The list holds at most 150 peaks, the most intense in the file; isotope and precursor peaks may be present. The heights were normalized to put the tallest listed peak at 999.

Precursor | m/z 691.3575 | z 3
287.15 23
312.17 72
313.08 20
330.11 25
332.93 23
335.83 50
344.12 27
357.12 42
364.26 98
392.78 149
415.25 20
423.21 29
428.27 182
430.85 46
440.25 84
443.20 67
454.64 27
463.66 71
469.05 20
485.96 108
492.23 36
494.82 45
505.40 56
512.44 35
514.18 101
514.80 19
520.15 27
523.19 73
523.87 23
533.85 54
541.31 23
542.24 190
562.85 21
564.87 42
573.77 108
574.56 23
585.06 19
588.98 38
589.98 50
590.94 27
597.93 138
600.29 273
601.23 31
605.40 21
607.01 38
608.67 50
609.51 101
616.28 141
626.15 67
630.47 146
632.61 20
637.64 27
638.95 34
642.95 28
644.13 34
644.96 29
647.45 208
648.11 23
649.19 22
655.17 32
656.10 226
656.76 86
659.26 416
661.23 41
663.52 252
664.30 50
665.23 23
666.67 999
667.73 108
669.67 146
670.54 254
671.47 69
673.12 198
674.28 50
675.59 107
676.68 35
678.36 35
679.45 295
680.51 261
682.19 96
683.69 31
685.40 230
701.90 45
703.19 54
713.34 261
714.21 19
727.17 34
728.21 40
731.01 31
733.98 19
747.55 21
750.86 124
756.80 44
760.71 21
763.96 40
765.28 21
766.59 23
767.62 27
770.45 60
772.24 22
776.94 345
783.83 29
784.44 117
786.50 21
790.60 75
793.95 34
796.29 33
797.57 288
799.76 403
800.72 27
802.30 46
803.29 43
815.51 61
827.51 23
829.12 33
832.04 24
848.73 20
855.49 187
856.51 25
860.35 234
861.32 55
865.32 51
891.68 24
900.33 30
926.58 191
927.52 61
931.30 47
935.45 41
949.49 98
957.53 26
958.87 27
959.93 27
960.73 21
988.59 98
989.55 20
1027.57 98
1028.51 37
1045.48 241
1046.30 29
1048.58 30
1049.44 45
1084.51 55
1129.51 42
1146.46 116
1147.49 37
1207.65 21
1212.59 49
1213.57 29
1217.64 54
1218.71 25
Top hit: [+229.1629]-NVVQGGAATGQFLC[+57.0215]QHR 0.99
Modifications: a TMT 6/10/11-plex tag on the N-terminus and carbamidomethylation on C14 | Chemical formula: C85[13C]4H143N28[15N]O26S | Theoretical neutral mass: 2071.0584 Da | Measured neutral mass: 2071.051 Da | Order not shown by the fragments: V2-Q4
Labelled peaks: y2 +HR = 312.17 | y3 +Q = 440.25 | y4 +C[+57.0215] = 600.29 | y5 +L = 713.34 | y6 +F = 860.35 | y7 +Q = 988.59 | y8 +G = 1045.48 | y9 +T = 1146.46 | y9++ = 573.77 | y10 +A = 1217.64 | y10++ = 609.51 | b1 +[+229.1629]-N = 344.12 | b4 +VVQ = 670.54 | b6 +GG = 784.44 | b7 +A = 855.49 | b8 +A = 926.58 | b9 +T = 1027.57 | b10 +G = 1084.51 | b11 +Q = 1212.59 | b16++ = 949.49 | b11-H2O++ = 597.93 | a2 = 415.25 | prec-H2O+++ = 685.40 | y4 isotope = 601.23 | b4 isotope = 671.47 | y5 isotope = 714.21 | b7 isotope = 856.51 | y6 isotope = 861.32 | b8 isotope = 927.52 | y7 isotope = 989.55 | y8 isotope = 1046.30 | y9 isotope = 1147.49 | b11 isotope = 1213.57 | y10 isotope = 1218.71

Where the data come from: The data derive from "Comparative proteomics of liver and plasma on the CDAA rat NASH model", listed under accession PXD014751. Sample from Rattus norvegicus. Sample conditions: strain: Han Wistar (RjHan:WI); time: 12 weeks on diet; diet: CDAA and CSAA animals mixed in one TMT plex. Peptides were produced with trypsin as the protease. The spectra come from Orbitrap Fusion Lumos, and fragmentation was by CID. MS2 resolution: low (0.5 m/z tolerance).